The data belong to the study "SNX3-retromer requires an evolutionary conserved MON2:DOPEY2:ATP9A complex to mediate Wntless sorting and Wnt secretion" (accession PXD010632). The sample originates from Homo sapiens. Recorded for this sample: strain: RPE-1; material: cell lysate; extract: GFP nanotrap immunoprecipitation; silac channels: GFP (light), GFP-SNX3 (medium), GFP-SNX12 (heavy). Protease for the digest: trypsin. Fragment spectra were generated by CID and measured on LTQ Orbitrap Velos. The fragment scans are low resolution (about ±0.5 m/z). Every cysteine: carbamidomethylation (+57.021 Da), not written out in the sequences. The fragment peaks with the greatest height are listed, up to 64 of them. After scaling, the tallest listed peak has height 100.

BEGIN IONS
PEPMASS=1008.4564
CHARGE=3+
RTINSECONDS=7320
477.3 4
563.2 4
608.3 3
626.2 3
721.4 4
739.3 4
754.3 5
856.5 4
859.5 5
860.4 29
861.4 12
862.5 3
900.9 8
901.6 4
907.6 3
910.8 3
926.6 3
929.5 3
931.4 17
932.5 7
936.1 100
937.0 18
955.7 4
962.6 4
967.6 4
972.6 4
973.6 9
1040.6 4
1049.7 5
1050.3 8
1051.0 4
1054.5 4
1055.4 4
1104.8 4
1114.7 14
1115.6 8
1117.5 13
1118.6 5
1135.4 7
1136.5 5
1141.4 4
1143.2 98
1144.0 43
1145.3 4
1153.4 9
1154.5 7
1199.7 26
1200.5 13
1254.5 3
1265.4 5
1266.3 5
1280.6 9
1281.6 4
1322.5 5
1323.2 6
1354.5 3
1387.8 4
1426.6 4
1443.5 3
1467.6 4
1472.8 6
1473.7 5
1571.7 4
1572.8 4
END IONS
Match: SYEDMIGEEVPSDQYYWAPLAQHER(+10)
Reliability: near certain
Mass error: +5.1 ppm
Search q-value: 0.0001
Protein match: Catenin delta-1 (CTNND1, O60716)
Residues: 320-344
Protein's organism: Homo sapiens
Measured neutral mass: 3022.347 Da
Marked peaks:
626.2,b5
739.3,b6
860.4,y7
861.4,y7 13C
931.4,y8
932.5,y8 13C
936.1,y15^2+
973.6,y24-H2O^3+
1054.5,b9
1114.7,y18^2+
1117.5,y9
1118.6,y9 13C
1135.4,b10-H2O
1136.5,b10-H2O 13C
1143.2,y19^2+
1153.4,b10
1154.5,b10 13C
1199.7,y20^2+
1280.6,y10
1281.6,y10 13C
1426.6,y11-NH3
1571.7,y12
1572.8,y12 13C